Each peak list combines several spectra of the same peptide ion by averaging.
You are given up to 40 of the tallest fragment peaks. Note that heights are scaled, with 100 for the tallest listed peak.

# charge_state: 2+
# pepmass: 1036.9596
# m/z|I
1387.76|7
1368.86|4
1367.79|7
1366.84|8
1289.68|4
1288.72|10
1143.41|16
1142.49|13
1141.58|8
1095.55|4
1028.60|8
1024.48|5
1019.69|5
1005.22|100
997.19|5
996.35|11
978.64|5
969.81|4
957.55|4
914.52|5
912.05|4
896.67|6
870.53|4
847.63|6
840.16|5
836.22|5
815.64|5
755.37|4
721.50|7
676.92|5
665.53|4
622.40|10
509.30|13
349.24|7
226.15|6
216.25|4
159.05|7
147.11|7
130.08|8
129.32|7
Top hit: RM(ox)TAIEEMAGMDVLC(cam)SDK
Confidence: 80%
Other contenders: RMTAIEEM(ox)AGMDVLC(cam)SDK (20%)
The doubt is over which residue is modified.
Peaks accounted for under the best match: 509.30 is y4+ | 622.40 is y5+ | 130.08 is y1-NH3+ | 721.50 is y6+ | 147.11 is y1+ | 349.24 is y3+ | 847.63 is b7+ | 1024.48 is y9+ | 978.64 is b8+ | 676.92 is b12++ | 1095.55 is y10+

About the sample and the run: Species of origin: Zea mays. The data were collected using HCD fragmentation. Expect fragment mass errors of up to 0.5 m/z.